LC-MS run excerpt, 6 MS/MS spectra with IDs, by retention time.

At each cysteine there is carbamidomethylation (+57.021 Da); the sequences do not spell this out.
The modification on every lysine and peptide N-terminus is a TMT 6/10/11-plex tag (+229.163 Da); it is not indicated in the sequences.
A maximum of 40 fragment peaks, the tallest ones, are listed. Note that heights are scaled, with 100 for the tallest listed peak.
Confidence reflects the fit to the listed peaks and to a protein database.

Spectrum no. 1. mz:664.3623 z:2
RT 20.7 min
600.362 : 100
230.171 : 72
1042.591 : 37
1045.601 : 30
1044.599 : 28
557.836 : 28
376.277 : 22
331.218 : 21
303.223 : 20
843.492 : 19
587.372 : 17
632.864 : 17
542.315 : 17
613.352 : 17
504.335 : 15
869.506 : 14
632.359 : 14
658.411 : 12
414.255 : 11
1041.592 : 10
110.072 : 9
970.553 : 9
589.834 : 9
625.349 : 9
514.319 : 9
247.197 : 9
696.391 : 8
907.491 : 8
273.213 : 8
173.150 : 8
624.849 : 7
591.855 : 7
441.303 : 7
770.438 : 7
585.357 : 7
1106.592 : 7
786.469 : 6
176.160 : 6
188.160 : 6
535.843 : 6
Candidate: TM(ox)QAM(ox)QK
Confidence: 0.90
Matched intensity: 39%; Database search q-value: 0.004; From protein: Alpha-actinin-2 (Actn2, Q9JI91)
Explained peaks:
- 376.277: y1
- 504.335: y2
- 331.218: b1
- 587.372: y3-CH4SO
- 658.411: y4-CH4SO
- 786.469: y5-CH4SO
- 414.255: b2-CH4SO
- 542.315: b3-CH4SO
- 613.352: b4-CH4SO
- 303.223: a1
- 632.359: precursor-CH4SO^2
- 230.171: intact tag
- 632.864: precursor-CH4SO^2 iso1

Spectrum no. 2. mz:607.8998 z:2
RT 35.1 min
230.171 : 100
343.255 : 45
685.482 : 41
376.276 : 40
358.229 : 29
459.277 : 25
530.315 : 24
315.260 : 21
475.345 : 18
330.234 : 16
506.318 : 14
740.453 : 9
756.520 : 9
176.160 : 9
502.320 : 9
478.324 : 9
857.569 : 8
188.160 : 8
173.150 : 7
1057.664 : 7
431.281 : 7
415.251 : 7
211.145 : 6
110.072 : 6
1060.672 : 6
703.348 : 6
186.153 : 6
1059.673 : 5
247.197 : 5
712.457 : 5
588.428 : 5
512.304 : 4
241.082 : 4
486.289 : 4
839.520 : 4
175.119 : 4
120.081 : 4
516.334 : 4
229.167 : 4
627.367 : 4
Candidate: QTAPLVK
Confidence: 0.99
Matched intensity: 66%; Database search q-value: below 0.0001; From protein: Xin actin-binding repeat-containing protein 2 (Xirp2, Q4U4S6)
Explained peaks:
- 376.276: y1
- 475.345: y2
- 588.428: y3
- 685.482: y4
- 756.520: y5
- 857.569: y6
- 358.229: b1
- 459.277: b2
- 530.315: b3
- 627.367: b4
- 740.453: b5
- 839.520: b6
- 512.304: b3-H2O
- 330.234: a1
- 431.281: a2
- 502.320: a3
- 712.457: a5
- 211.145: int PL
- 230.171: intact tag

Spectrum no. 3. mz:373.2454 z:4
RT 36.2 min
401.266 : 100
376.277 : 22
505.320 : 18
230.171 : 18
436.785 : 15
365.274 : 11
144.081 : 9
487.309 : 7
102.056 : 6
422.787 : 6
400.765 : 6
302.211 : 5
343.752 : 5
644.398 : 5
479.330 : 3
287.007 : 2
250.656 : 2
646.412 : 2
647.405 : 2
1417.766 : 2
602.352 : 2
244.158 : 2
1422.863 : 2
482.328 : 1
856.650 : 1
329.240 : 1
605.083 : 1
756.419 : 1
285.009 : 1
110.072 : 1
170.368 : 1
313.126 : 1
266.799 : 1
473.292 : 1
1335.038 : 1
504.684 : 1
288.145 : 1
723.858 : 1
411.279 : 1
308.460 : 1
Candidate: VKDALEK
Confidence: 0.99
Matched intensity: 71%; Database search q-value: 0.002
Explained peaks:
- 376.277: y1
- 505.320: y2
- 329.240: b1
- 343.752: b2^2
- 401.266: b3^2
- 436.785: b4^2
- 487.309: y2-H2O
- 244.158: y2-H2O^2
- 473.292: int KD
- 102.056: Imm-E
- 230.171: intact tag

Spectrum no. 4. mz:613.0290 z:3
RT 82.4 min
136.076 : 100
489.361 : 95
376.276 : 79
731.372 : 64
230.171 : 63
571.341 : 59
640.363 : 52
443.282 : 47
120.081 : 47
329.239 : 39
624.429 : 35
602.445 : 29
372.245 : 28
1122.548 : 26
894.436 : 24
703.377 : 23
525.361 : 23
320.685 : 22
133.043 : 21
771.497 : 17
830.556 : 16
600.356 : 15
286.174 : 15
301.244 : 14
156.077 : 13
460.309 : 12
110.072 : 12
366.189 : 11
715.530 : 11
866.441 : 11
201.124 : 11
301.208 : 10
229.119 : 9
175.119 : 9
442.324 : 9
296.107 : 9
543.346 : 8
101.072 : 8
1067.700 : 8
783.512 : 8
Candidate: AAAQCYIDLIIK
Confidence: 0.99
Matched intensity: 67%; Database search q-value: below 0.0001; From protein: Coatomer subunit beta (Copb1, Q9JIF7)
Explained peaks:
- 376.276: y1
- 489.361: y2
- 602.445: y3
- 715.530: y4
- 830.556: y5
- 301.208: b1
- 372.245: b2
- 443.282: b3
- 571.341: b4
- 731.372: b5
- 894.436: b6
- 1122.548: b8
- 543.346: a4
- 703.377: a5
- 866.441: a6
- 201.124: int ID-CO
- 229.119: int ID
- 101.072: Imm-Q
- 133.043: Imm-C(cam)
- 136.076: Imm-Y
- 230.171: intact tag

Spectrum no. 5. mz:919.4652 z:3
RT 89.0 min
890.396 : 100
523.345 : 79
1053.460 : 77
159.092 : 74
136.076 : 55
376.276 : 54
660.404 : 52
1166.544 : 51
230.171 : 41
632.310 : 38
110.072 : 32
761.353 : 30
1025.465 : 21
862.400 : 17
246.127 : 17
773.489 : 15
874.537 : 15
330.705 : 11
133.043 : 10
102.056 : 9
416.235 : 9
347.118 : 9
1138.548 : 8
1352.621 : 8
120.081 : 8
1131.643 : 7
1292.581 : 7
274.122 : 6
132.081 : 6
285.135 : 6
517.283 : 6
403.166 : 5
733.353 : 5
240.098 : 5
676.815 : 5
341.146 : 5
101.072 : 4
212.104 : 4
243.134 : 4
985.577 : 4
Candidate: GETDEEYLWCIEQTLHFK
Confidence: 0.99
Matched intensity: 97%; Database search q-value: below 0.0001
Explained peaks:
- 376.276: y1
- 523.345: y2
- 660.404: y3
- 330.705: y3^2
- 773.489: y4
- 874.537: y5
- 1131.643: y7
- 416.235: b2
- 517.283: b3
- 632.310: b4
- 761.353: b5
- 890.396: b6
- 1053.460: b7
- 1166.544: b8
- 1352.621: b9
- 985.577: y6-NH3
- 733.353: a5
- 862.400: a6
- 1025.465: a7
- 1138.548: a8
- 243.134: int IE
- 246.127: int CI-CO
- 274.122: int CI
- 285.135: int HF
- 347.118: int WC
- 403.166: int CIE
- 101.072: Imm-Q
- 102.056: Imm-E
- 110.072: Imm-H
- 120.081: Imm-F
- 133.043: Imm-C(cam)
- 136.076: Imm-Y
- 159.092: Imm-W
- 230.171: intact tag

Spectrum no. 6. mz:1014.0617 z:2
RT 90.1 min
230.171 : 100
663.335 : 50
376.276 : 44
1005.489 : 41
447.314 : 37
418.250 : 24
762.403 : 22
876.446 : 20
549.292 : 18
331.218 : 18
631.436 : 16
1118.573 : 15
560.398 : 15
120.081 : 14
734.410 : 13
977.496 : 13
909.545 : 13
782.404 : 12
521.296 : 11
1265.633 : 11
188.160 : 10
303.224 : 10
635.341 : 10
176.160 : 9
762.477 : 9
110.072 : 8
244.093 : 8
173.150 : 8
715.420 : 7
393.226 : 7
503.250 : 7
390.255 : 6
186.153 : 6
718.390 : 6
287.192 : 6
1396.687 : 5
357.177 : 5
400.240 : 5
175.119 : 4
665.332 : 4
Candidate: TSMNVNEIFMAIAK
Confidence: 0.99
Matched intensity: 85%; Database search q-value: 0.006; From protein: Ras-related protein Rab-5A (Rab5a, Q9CQD1)
Explained peaks:
- 376.276: y1
- 447.314: y2
- 560.398: y3
- 631.436: y4
- 762.477: y5
- 909.545: y6
- 331.218: b1
- 418.250: b2
- 549.292: b3
- 663.335: b4
- 762.403: b5
- 876.446: b6
- 1005.489: b7
- 1118.573: b8
- 1265.633: b9
- 1396.687: b10
- 400.240: b2-H2O
- 303.224: a1
- 390.255: a2
- 521.296: a3
- 635.341: a4
- 734.410: a5
- 977.496: a7
- 244.093: int NE
- 357.177: int NEI
- 120.081: Imm-F
- 230.171: intact tag

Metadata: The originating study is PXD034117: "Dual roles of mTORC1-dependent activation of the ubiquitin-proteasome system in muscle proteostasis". The analysed material came from Mus musculus. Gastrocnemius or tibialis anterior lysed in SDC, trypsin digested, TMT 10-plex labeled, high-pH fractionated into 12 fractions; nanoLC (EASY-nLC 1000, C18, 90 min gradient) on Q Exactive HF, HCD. Conditions of this sample: material: skeletal muscle. Protease used: trypsin. Recorded on Q Exactive HF.